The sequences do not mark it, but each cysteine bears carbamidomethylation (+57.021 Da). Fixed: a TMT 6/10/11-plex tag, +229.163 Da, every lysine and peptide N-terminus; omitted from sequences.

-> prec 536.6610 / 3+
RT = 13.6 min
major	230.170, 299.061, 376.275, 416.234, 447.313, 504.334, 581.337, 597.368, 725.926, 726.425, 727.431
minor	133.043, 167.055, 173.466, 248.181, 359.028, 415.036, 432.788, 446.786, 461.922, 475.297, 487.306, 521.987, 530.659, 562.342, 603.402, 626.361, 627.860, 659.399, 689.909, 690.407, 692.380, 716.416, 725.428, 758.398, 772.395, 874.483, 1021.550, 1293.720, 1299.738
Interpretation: KFGTGPDAK (0.99)
PTMs: only the fixed ones
Molecular formula: C65[13C]12H125N14[15N]3O19
Monoisotopic mass: 1606.9651 Da
Mass error: -2.5 ppm
Explained intensity: 22%
Organism: Chaetomium thermophilum
Order not fixed by the main ion series: G3-T4
Ion assignments: b7++ 581.337 | intact tag 230.170 | y1 376.275 | y2 447.313 | y5 716.416 | p-H2O+++ 530.659 | y4 659.399 | b5++ 475.297 | b4++ 446.786 | y8 1021.550 | y3 562.342 | y7 874.483

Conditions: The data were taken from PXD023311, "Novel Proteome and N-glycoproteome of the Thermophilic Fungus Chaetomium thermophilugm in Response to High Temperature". The sample was sourced from Thermochaetoides thermophila. Protein cleavage by trypsin. MS instrument: Q Exactive Plus | fragmentation: HCD.